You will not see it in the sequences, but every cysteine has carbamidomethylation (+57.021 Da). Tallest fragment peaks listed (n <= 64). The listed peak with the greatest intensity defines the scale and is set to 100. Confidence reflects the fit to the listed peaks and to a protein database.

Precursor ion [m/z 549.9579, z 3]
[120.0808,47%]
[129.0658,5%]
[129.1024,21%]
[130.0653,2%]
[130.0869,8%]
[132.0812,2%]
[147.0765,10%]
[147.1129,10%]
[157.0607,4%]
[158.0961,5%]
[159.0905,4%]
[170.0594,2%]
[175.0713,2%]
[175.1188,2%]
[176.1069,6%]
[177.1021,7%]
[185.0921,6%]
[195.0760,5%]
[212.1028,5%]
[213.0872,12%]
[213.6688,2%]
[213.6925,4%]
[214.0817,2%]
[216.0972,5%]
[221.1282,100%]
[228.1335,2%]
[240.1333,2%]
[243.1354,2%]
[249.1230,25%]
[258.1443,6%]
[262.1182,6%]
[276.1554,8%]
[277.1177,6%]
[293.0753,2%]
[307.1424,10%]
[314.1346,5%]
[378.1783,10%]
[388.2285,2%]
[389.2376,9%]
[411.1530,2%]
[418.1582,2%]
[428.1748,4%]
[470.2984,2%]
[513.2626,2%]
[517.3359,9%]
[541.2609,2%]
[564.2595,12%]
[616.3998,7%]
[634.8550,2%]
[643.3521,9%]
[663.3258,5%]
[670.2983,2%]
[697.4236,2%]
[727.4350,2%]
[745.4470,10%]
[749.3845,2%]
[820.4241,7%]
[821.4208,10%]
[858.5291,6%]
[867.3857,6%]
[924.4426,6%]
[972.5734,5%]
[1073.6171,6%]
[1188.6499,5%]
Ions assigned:
  221.1282 a2
  120.0808 imm. F
  249.1230 b2
  129.1024 y1-H2O
  213.0872 internal PD
  147.1129 y1
  745.4470 y6
  389.2376 y3
  643.3521 y11++
  517.3359 y4
  130.0869 y1-NH3
  276.1554 y2
  616.3998 y5
  262.1182 internal FN
  1073.6171 y9
  258.1443 y2-H2O
  858.5291 y7
  185.0921 internal PD-CO
  212.1028 internal NP
  1188.6499 y10
  972.5734 y8
  216.0972 internal TN
  314.1346 internal PDT
  428.1748 internal NPDT
  470.2984 internal LEVK
  243.1354 internal LE
  228.1335 internal NL
  727.4350 y6-H2O
  541.2609 internal PDTNL
Possible peptides:
1) TFNPDTNLEVKIEK (confident, 99%)
Chemical formula: C73H118N18O25
Theoretical neutral mass: 1646.8516 Da
Error: +0.2 ppm
Explained intensity: 69%
Bond coverage: 12 of 13
Protein's organism: Dreissena polymorpha
Observed mass: 1646.852 Da
Residues the ladder does not order: T1-F2

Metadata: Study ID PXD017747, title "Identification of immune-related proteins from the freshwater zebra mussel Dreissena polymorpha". Sampled organism(s): Dreissena polymorpha. Proteolysis: trypsin. Spectra were acquired on Q Exactive HF.